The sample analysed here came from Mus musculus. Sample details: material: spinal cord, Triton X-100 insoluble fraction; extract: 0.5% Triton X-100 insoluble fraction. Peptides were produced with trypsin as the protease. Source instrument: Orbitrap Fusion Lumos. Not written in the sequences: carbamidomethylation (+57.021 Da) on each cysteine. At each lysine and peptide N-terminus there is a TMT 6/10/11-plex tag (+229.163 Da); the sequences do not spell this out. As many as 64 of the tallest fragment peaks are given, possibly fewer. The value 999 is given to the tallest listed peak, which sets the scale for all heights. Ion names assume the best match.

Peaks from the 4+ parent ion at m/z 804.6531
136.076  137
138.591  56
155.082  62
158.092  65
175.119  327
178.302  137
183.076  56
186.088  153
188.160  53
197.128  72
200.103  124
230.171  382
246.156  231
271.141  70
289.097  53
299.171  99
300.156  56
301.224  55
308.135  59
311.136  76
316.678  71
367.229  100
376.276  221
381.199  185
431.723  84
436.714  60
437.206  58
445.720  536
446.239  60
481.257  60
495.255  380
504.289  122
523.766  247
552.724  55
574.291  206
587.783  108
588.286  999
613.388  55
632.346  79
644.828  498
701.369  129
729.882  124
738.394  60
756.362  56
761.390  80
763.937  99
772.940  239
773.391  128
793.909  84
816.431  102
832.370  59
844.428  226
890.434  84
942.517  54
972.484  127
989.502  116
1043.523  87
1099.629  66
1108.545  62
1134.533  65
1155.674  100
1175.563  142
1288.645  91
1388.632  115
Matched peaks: b8(2+) (588.286); b5(2+) (445.720); b9(2+) (644.828); tag ion (230.171); b6(2+) (495.255); y1 (175.119); b7(2+) (523.766); y2 (246.156); y8 (844.428); y5 (574.291); b4(2+) (381.199); int. GQ (186.088); b8 (1175.563); b10(2+) (701.369); y7 (773.391); y9 (972.484); b11(2+) (729.882); int. AQ (200.103); b2 (504.289); b6 (989.502); y14 (1388.632); b1 (367.229); int. LGQ (299.171); b9 (1288.645); y10 (1043.523); b12(2+) (793.909); b5 (890.434); b4 (761.390); b3 (632.346); b3(2+) (316.678); int. AAQ (271.141); y1-17 (158.092); y4 (446.239); b5-18(2+) (436.714); b5-17(2+) (437.206); y7-17 (756.362); int. GEL (300.156); int. CGA (289.097)
Potential peptides:
- HHQEEVGELLGQIQGCGAAQAQAQAEAR, probability 0.99
Modified residues: only the fixed ones | Molecular formula: C130[13C]4H216N43[15N]O46S | Mass error: +2.9 ppm | Share of listed intensity explained: 75% | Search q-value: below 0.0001 | Protein: Neurofilament heavy polypeptide (Nefh, P19246)